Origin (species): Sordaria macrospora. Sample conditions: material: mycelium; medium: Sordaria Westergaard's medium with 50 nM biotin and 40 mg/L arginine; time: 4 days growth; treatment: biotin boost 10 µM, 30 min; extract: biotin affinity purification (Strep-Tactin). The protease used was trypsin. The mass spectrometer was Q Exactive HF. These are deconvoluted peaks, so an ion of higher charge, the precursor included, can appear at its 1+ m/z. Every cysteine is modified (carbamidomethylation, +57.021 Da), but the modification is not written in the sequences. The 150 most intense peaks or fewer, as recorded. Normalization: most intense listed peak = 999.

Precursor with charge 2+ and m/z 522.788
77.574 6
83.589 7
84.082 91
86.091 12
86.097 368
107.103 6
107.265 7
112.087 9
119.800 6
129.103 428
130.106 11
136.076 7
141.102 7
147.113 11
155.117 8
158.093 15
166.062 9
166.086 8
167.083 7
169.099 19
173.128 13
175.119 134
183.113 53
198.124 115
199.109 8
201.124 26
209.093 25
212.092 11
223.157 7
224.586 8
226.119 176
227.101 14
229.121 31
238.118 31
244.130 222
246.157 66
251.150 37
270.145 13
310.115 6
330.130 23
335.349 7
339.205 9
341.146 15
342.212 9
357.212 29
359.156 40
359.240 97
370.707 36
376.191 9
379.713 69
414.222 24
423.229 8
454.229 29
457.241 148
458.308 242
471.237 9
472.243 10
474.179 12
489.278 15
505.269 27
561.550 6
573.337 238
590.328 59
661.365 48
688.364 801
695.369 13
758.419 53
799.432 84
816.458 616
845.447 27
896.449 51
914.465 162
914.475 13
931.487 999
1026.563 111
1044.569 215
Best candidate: LN[Deamidated]KDDVLAR [0.99]
Molecular formula: C44H77N13O16
Monoisotopic mass: 1043.5611 Da
Matched intensity: 74%
Backbone bonds with an ion: 8 of 8
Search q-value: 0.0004
Protein: Pyruvate carboxylase (SMACR_05967, A0A8S8ZUM7)
Protein positions: 896-904
Species: Sordaria macrospora
Observed mass: 1043.561 Da
Order not fixed by the main ion series: none
Peak annotations:
mz,ion
175.119,y1
246.157,y2
359.240,y3
458.308,y4
573.337,y5
688.364,y6
816.458,y7
931.487,y8
229.121,b2
357.212,b3
472.243,b4
799.432,b7
158.093,y1-17
342.212,y3-17
914.465,y8-17
457.241,y8-18(2+)
212.092,b2-17
339.205,b3-18
454.229,b4-18
201.124,a2
1044.569,prec
244.130,int N[Deamidated]K
330.130,int DDV
359.156,int N[Deamidated]KD
84.082,immonium K-17
86.097,immonium L/I
112.087,immonium R-17